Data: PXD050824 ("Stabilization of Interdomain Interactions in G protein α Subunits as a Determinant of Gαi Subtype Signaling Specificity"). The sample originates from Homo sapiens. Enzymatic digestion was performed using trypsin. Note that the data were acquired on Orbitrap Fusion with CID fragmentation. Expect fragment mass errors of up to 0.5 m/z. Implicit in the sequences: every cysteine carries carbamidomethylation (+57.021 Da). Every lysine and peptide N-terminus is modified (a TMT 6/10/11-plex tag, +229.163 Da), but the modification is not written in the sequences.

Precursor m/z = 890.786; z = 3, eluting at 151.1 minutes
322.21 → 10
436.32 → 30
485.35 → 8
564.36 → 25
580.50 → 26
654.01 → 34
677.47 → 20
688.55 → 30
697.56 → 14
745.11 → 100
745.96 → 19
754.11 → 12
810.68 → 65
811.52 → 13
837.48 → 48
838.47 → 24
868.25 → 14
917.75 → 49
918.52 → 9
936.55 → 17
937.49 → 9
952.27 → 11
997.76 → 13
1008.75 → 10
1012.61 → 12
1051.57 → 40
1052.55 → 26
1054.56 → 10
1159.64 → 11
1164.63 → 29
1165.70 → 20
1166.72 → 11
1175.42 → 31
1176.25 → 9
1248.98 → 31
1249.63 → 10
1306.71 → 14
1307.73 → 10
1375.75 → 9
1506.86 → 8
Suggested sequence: APSPEVSDFFSILDVCLQNFR (almost certain, 99%)
PTMs: only the fixed ones; Chemical formula: C118[13C]4H185N28[15N]O36S; Theoretical neutral mass: 2669.3362 Da; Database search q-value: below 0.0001; From protein: Dedicator of cytokinesis protein 10 (DOCK10, Q96BY6); Position in protein: 1360-1380; Organism: Homo sapiens; Measured neutral mass: 2669.336 Da; Residues whose order the peaks leave open: A1-S3, P4-D8
What each peak is: {"y2+": 322.21, "y3+": 436.32, "b3+": 485.35, "y4+": 564.36, "b9++": 580.50, "b10++": 654.01, "y5+": 677.47, "b11-H2O++": 688.55, "b11++": 697.56, "b12-H2O++": 745.11, "b12++": 754.11, "b13++": 810.68, "y6+": 837.48, "y6+ iso1": 838.47, "b14++": 868.25, "b15++": 917.75, "y7+": 936.55, "y7+ iso1": 937.49, "b16++": 997.76, "b8+": 1012.61, "y8+": 1051.57, "y8+ iso1": 1052.55, "b9+": 1159.64, "y9+": 1164.63, "y9+ iso1": 1165.70, "b19++": 1175.42, "b20++": 1248.98, "b10+": 1306.71, "b10+ iso1": 1307.73, "b11-H2O+": 1375.75, "b12+": 1506.86}